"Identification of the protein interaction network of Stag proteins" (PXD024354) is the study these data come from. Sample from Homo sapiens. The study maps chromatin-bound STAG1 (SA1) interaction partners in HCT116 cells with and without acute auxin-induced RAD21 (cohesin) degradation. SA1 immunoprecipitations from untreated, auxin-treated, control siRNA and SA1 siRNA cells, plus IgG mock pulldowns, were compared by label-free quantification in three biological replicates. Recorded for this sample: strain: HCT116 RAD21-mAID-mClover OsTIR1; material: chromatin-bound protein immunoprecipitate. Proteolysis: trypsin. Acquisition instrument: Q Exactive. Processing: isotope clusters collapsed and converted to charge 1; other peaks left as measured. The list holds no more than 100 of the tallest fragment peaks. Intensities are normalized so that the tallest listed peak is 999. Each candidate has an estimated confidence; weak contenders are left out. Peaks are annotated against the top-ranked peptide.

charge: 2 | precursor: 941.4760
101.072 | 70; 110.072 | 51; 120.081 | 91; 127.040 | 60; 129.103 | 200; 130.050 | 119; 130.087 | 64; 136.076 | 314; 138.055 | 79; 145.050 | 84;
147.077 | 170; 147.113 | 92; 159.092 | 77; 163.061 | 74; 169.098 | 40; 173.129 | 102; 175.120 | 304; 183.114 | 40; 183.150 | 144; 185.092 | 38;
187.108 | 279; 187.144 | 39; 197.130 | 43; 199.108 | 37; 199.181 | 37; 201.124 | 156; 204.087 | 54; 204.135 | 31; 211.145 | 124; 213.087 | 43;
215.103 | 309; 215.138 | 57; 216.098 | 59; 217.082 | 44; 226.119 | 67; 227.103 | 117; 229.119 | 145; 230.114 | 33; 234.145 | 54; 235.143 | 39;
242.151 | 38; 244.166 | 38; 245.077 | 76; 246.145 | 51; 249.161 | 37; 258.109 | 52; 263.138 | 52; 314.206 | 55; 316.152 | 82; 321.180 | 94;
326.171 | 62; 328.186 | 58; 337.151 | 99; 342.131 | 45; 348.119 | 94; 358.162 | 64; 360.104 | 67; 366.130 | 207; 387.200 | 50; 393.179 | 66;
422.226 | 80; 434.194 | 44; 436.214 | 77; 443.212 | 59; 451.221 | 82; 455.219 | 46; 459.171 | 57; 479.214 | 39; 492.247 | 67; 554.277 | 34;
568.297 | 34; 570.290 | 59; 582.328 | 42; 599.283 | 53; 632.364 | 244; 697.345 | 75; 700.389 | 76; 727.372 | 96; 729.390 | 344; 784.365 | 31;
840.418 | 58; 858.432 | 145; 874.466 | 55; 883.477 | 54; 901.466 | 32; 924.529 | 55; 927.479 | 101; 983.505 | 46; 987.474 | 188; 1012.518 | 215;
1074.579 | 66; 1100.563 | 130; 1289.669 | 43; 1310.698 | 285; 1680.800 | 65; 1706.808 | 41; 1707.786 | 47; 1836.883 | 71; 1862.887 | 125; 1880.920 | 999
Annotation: 101.07 = imm(Q) | 130.05 = y1-H2O | 187.11 = a2 | 215.10 = b2 | 258.11 = y2-H2O | 328.19 = b3 | 342.13 = int DEP | 358.16 = int IDE | 443.21 = b4 | 729.39 = y6 | 840.42 = y7-H2O | 858.43 = y7 | 987.47 = y8 | 1100.56 = y9 | 1310.70 = y11
Leading candidate: DVIDEPIIEEPSRLQE
Match probability: 99%
Other contenders: nothing close
Modifications: none
Elemental formula: C81H132N20O31
Error: +0.4 ppm
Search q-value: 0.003
Source protein: Double-strand-break repair protein rad21 homolog (RAD21, O60216)
Protein positions: 438-453
Protein's organism: Homo sapiens